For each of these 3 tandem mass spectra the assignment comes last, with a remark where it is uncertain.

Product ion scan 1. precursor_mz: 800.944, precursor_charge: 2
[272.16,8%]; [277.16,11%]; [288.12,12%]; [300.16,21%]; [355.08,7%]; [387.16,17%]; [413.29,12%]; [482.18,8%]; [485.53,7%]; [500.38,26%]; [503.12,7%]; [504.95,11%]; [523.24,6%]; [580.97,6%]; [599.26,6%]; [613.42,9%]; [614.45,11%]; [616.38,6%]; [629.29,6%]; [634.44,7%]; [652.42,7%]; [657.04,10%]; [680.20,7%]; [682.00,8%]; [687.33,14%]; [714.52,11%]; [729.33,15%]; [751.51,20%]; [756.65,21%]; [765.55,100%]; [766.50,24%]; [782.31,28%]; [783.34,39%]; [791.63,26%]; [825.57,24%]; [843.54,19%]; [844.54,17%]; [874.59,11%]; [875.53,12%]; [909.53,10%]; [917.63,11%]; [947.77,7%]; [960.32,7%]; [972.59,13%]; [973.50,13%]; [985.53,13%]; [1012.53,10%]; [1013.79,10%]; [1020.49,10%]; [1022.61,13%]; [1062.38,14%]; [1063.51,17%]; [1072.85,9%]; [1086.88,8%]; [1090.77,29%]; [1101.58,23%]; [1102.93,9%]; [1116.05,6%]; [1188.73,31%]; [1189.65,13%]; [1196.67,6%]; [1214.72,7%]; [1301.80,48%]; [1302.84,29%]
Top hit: IE[+57.0215]LSEEETLLVIR, probability 0.50; else [+57.0215]-IELSEEETLLVIR, probability 0.20
The peaks do not settle the modification site.
Interpreted peaks (top candidate):
  288.12 y2
  387.16 y3
  613.42 y5
  714.52 y6
  843.54 y7
  972.59 y8
  1188.73 y10
  1301.80 y11
  300.16 b2
  413.29 b3
  629.29 b5
  1214.72 b10
  825.57 y7-H2O
  482.18 b4-H2O
  1196.67 b10-H2O
  272.16 a2
  500.38 y4 or b4
  1101.58 b9 or y9
  1189.65 y10 M+1
  1302.84 y11 M+1

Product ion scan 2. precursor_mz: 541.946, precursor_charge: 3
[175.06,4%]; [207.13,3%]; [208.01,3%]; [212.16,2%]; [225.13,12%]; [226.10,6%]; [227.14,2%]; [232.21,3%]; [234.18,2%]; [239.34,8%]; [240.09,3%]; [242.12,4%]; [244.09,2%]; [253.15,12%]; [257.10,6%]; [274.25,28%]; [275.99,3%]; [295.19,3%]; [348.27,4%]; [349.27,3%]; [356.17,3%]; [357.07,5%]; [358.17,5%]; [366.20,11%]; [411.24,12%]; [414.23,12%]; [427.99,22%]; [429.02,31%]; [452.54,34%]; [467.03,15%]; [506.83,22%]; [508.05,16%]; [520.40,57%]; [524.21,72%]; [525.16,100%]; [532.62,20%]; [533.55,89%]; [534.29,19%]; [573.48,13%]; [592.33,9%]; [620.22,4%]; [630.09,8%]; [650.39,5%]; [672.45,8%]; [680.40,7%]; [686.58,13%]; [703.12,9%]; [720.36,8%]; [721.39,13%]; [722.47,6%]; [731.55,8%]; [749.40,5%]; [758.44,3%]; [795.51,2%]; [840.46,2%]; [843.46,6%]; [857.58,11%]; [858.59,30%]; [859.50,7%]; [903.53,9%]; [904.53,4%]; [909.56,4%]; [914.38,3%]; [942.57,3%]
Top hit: DHLIIEPE[+57.0215]EEKSK, probability 0.50; else DHLIIEPEEE[+57.0215]KSK, probability 0.05; else DHLIIEPEE[+57.0215]EKSK, probability 0.05
The peaks do not settle the modification site.
Interpreted peaks (top candidate):
  234.18 y2
  620.22 y5
  903.53 y7
  452.54 y7 2+
  573.48 y9 2+
  630.09 y10 2+
  686.58 y11 2+
  253.15 b2
  366.20 b3
  592.33 b5
  721.39 b6
  348.27 b3-H2O
  225.13 a2
  722.47 b6 M+1
  904.53 y7 M+1

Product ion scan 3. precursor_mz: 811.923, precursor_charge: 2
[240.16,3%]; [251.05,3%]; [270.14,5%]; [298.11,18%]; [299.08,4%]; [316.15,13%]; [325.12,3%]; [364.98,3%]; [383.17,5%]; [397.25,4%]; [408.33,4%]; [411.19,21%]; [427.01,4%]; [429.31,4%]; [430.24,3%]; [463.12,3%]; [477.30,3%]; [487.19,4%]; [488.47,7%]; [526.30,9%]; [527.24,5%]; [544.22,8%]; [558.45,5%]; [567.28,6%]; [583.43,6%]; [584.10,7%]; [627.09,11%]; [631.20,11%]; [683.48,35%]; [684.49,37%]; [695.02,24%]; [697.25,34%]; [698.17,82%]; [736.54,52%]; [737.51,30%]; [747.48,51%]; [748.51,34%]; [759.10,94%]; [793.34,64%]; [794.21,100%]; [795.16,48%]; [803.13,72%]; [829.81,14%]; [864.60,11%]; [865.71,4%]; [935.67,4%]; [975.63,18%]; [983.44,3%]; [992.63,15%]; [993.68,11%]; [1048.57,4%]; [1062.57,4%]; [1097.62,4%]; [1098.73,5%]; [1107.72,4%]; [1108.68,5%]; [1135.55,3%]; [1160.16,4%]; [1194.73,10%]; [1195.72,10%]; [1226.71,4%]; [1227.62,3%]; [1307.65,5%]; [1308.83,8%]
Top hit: EE[+57.0215]ISDQKPIEHIK, probability 0.70
Interpreted peaks:
  397.25 y3
  526.30 y4
  736.54 y6
  864.60 y7
  992.63 y8
  1107.72 y9
  1194.73 y10
  1307.65 y11
  747.48 y12 2+
  316.15 b2
  429.31 b3
  631.20 b5
  759.10 b6
  1097.62 b9
  1226.71 b10
  975.63 y8-NH3
  298.11 b2-H2O
  411.19 b3-H2O
  803.13 precursor-H2O 2+
  737.51 y6 M+1
  865.71 y7 M+1
  993.68 y8 M+1
  1227.62 b10 M+1

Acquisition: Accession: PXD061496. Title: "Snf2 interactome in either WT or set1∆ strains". Material from Saccharomyces cerevisiae was analysed. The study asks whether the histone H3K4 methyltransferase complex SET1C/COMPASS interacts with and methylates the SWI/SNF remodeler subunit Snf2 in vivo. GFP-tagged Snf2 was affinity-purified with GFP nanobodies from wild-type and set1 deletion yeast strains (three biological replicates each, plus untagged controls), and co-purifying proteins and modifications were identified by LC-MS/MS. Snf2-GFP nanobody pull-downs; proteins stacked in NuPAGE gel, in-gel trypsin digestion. Peptides were generated by digestion with trypsin. The measurements were made on Orbitrap Fusion. Fragment masses are of low resolution, good to about 0.5 m/z.